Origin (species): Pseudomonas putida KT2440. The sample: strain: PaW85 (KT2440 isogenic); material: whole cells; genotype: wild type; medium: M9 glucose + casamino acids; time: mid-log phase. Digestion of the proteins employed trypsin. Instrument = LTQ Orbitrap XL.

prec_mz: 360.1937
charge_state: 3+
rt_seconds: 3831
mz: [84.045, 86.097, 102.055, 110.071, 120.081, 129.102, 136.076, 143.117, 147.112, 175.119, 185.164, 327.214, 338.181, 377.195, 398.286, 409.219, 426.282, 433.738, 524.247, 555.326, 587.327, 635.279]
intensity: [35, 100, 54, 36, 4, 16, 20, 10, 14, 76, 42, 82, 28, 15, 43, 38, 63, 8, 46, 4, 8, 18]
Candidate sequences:
1. RLGVEDAYR | 0.99
Calculated monoisotopic mass: 1077.5567 Da | Share of listed intensity explained: 80% | Bond coverage: 6 of 8 | Source protein: Probable GTP-binding protein EngB (engB, Q88RK5) | Location: 188-196
Assignments:
  175.119 y1
  338.181 y2
  409.219 y3
  524.247 y4
  327.214 b3
  426.282 b4
  555.326 b5
  635.279 y5-H2O
  398.286 a4
  84.045 immonium E-H2O
  86.097 immonium L/I
  102.055 immonium E
  136.076 immonium Y